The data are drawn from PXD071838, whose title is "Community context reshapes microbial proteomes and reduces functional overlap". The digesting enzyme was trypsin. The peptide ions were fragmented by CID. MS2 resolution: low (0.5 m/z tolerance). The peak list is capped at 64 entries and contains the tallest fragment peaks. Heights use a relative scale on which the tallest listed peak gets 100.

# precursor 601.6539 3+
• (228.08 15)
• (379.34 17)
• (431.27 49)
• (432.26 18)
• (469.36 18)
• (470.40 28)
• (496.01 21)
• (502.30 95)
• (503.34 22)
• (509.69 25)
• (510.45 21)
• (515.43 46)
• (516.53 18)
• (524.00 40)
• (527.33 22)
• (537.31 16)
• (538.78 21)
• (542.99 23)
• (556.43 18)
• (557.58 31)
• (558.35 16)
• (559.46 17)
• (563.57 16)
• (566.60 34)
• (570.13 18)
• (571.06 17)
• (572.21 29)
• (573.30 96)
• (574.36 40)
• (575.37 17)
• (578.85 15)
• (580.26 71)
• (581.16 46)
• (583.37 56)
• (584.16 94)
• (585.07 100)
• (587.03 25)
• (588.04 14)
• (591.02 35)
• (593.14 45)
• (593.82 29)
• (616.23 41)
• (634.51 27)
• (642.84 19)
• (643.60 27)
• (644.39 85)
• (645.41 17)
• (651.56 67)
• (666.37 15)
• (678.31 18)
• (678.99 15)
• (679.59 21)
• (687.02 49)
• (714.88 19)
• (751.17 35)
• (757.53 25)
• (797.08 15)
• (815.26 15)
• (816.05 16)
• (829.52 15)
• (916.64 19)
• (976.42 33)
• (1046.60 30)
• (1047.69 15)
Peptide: NKDNANLYLIAAAQQR - 0.99
Mods: none; Theoretical neutral mass: 1801.9435 Da; Intensity explained: 41%; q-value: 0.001; Species: Butyrivibrio fibrisolvens; Measured neutral mass: 1801.940 Da
Peak annotations: y7++ at 379.34, y3 at 431.27, y3 isotope at 432.26, y4 at 502.30, y4 isotope at 503.34, b9++ at 524.00, y5 at 573.30, y5 isotope at 574.36, b10++ at 580.26, b11++ at 616.23, y6 at 644.39, y6 isotope at 645.41, b12++ at 651.56, y12++ at 666.37, b13++ at 687.02, b14++ at 751.17, y7 at 757.53, b15++ at 815.26, b9 at 1046.60, b9 isotope at 1047.69